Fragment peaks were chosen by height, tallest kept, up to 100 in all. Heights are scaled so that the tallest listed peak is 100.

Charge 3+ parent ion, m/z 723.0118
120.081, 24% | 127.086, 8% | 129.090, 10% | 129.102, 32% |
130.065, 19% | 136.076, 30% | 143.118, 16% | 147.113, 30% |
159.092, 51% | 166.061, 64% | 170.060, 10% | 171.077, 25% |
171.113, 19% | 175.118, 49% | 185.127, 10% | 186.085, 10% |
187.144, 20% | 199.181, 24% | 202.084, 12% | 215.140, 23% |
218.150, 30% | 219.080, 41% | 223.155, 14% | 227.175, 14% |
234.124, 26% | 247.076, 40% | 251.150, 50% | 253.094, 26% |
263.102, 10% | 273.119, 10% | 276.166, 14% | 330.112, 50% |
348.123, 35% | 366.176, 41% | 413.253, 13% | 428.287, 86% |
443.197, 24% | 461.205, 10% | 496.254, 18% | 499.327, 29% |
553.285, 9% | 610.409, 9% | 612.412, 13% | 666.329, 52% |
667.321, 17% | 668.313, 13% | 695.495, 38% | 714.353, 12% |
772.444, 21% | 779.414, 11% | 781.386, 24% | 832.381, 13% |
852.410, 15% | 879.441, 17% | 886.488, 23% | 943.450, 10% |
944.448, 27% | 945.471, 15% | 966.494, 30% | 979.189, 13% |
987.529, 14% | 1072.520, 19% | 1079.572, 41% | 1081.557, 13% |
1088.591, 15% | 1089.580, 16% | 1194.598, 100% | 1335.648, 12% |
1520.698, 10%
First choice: DMTIVSNASC[Carbamidomethyl]TTNC[Carbamidomethyl]LAPIAK (confident, 99%)
Molecular formula: C88H151N25O32S3
Precursor mass error: +0.8 ppm
Intensity explained: 33%
Backbone bonds with an ion: 14 of 19
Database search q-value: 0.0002
Source protein: Glyceraldehyde-3-phosphate dehydrogenase (GAPDH, A0A4Y5WRP7)
Residues: 93-112
Precursor neutral mass: 2166.014 Da
Order taken from the database: D1-M2, V5-S6, N7-A8, S9-C10, P17-I18
What each peak is: {"147.113": "y1 +K", "218.150": "y2 +A", "428.287": "y4 +PI", "499.327": "y5 +A", "612.412": "y6 +L", "772.444": "y7 +C[Carbamidomethyl]", "886.488": "y8 +N", "987.529": "y9 +T", "1088.591": "y10 +T", "1335.648": "y12 +SC[Carbamidomethyl]", "668.313": "y12^2", "1520.698": "y14 +NA", "247.076": "b2 +DM", "348.123": "b3 +T", "461.205": "b4 +I", "832.381": "b8", "129.102": "y1-18", "330.112": "b3-18", "443.197": "b4-18", "219.080": "a2", "273.119": "int SNA"}

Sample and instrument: Cleavage enzyme: trypsin. These spectra were measured on Q Exactive HF.